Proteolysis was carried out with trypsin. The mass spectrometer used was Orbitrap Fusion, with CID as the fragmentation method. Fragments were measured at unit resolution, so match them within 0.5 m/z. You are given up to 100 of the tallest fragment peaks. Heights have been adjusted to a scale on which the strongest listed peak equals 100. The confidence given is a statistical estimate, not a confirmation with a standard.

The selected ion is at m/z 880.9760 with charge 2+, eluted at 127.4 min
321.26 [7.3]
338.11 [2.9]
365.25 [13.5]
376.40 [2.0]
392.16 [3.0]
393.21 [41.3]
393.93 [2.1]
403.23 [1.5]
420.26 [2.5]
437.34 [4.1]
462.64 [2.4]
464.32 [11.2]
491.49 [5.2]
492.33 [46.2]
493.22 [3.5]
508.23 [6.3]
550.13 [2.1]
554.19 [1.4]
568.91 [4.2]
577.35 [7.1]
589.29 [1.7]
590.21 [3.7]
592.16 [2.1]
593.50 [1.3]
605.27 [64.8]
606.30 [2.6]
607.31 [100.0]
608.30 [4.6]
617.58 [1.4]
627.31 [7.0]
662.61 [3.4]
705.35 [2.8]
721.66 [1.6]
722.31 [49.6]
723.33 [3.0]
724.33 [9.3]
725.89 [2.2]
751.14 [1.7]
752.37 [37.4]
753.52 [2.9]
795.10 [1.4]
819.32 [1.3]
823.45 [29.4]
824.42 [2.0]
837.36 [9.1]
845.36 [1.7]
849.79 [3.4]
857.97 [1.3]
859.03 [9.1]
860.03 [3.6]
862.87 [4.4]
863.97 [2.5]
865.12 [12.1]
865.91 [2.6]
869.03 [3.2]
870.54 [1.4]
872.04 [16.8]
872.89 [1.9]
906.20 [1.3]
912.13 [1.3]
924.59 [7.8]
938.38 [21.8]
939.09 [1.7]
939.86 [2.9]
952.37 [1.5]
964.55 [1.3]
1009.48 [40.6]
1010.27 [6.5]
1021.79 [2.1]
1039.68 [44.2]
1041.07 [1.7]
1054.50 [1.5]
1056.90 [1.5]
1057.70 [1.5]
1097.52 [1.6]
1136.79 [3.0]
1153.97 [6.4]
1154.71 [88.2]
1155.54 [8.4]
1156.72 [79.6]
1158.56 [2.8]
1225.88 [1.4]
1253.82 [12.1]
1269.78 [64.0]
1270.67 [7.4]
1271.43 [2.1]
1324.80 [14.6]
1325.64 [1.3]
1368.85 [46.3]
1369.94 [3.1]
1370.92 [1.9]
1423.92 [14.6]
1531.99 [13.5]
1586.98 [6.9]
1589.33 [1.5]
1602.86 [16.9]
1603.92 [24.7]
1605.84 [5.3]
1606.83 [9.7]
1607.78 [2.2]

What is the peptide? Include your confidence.
[+229.1629]-YVLFATDDVAVYR
Confidence: 99%

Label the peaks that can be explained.
y2-NH3+ (321.26), y2+ (338.11), a1+ (365.25), b1+ (393.21), y3-NH3+ (420.26), y3+ (437.34), a2+ (464.32), b2+ (492.33), b2+ isotope (493.22), y4+ (508.23), a3+ (577.35), b3+ (605.27), b3+ isotope (606.30), y5+ (607.31), y5+ isotope (608.30), y6-NH3+ (705.35), y6+ (722.31), y6+ isotope (723.33), a4+ (724.33), b4+ (752.37), b4+ isotope (753.52), b5+ (823.45), b5+ isotope (824.42), y7+ (837.36), precursor-H2O++ (872.04), b6+ (924.59), y8+ (938.38), y9+ (1009.48), b7+ (1039.68), b8-H2O+ (1136.79), b8+ (1154.71), b8+ isotope (1155.54), y10+ (1156.72), b9+ (1253.82), y11+ (1269.78), y11+ isotope (1270.67), b10+ (1324.80), b10+ isotope (1325.64), y12+ (1368.85), y12+ isotope (1369.94), b11+ (1423.92), b12+ (1586.98)